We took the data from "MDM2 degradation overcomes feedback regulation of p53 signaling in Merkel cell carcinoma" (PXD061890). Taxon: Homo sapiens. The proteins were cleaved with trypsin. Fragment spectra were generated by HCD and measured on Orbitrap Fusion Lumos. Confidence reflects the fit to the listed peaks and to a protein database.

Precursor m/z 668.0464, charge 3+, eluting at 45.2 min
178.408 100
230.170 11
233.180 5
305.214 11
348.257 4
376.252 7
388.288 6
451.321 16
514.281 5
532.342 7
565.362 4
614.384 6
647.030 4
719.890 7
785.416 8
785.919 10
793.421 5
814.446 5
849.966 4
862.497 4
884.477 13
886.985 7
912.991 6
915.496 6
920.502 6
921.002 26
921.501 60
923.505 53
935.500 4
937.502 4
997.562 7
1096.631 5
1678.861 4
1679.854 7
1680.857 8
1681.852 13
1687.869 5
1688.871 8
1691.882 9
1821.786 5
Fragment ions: 305.214: cleaved tag | 348.257: a1 | 376.252: b1 | 451.321: y1 | 532.342: b3 | 565.362: y2 | 793.421: b5 | 884.477: y5 | 997.562: y6 | 1096.631: y7
Possible identities:
  (tmtpro)-AGVTC(cam)IVLPAENK(tmtpro) plus a sodium ion in place of a proton (+21.982 Da), site not determined, probability 0.40
  none of these, probability 0.60
Measured neutral mass: 2001.117 Da